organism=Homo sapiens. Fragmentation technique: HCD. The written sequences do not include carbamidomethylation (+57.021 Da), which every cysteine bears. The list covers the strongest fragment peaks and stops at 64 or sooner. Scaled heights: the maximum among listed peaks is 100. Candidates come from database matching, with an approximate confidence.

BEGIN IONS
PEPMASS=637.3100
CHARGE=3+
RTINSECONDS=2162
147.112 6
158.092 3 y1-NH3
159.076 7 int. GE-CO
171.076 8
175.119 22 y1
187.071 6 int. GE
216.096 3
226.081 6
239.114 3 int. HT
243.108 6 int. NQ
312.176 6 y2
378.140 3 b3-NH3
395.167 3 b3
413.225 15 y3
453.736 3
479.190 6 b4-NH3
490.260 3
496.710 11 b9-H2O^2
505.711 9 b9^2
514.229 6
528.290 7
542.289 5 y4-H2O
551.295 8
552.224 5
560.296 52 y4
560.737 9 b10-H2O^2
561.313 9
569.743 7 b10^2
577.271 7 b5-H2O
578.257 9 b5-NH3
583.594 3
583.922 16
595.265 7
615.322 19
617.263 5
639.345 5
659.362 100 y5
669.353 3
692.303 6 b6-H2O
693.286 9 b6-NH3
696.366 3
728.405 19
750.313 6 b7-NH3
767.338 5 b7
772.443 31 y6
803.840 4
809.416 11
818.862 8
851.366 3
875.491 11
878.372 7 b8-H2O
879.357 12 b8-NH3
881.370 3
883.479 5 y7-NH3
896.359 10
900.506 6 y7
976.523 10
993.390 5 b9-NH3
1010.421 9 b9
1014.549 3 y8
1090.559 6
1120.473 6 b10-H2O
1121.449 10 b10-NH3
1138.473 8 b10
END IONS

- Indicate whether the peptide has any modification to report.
  The answer is no.

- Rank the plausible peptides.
  QEHTVDGENQIVFTHR (almost certain)

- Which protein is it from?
  Tenascin (TNC, P24821), residues 88 to 103.

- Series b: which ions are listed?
  b3, b7, b9 and b10.

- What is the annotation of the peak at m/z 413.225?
  m/z 413.225 is labelled y3, which refers to the last 3 residues (THR), charge 1+.

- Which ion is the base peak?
  mz=659.362; ion=y5; description=the last 5 residues (VFTHR), charge 1+